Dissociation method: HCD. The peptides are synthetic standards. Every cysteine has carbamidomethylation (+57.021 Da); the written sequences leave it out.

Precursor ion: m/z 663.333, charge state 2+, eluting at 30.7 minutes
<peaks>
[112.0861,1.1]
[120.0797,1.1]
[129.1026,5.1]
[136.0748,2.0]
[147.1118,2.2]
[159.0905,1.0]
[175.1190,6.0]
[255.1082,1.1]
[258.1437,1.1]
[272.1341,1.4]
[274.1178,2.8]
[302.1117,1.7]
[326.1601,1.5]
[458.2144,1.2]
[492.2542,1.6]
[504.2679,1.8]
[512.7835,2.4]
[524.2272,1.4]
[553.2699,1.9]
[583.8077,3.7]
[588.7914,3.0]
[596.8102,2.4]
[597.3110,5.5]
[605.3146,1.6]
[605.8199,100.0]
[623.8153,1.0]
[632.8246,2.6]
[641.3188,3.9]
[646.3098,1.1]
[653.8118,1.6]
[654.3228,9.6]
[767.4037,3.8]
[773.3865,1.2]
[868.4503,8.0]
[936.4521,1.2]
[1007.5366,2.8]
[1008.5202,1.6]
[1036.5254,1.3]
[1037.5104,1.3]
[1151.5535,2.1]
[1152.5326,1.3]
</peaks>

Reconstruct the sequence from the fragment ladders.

With a charge of 2+, the precursor at m/z 663.333 amounts to 1324.651 Da as a neutral molecule.

y-ion ladder, read starting at the C-terminus, from H2O plus a proton (19.018):
y1 175.1190: +156.1012 = R
y? 553.2699: +378.1509 = an unassigned stretch
y? 654.3228: +101.0529 = T
y? 767.4037: +113.0809 = L/I
y? 868.4503: +101.0466 = T
Interval from the last y ion to the full peptide (MH+): 457.21 = an unassigned stretch

We read the b series from the N-terminus, starting from a proton (1.007):
b2 302.1117: +301.1044 = possibly D + W
b3 458.2144: +156.1027 = R
b? 773.3865: +315.1721 = an unassigned stretch
b? 936.4521: +163.0656 = Y
b? 1037.5104: +101.0583 = T
b? 1151.5535: +114.0431 = N
Interval from the last b ion to the full peptide (MH+ less H2O): 156.09 = R

Combined: <gap 301.1044>RTLTYTNR. These steps give only the mass of each gap. Mass does not tell L from I, so L stands for either.

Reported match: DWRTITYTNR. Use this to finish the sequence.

DW accounts for the 301.1044 gap (calc. 301.106).
Total: 1324.652 Da calculated, 1324.651 Da from the precursor.

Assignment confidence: 99%
Annotated peaks: 175.1190 is y1, 553.2699 is y4, 654.3228 is y5, 767.4037 is y6, 868.4503 is y7, 512.7835 is y8++, 605.8199 is y9++, 302.1117 is b2, 458.2144 is b3, 773.3865 is b6, 936.4521 is b7, 1037.5104 is b8, 1151.5535 is b9, 272.1341 is y2-NH3, 1007.5366 is y8-NH3, 504.2679 is y8-NH3++, 596.8102 is y9-H2O++, 597.3110 is y9-NH3++, 274.1178 is a2, 112.0861 is immonium R-NH3, 136.0748 is immonium Y, 159.0905 is immonium W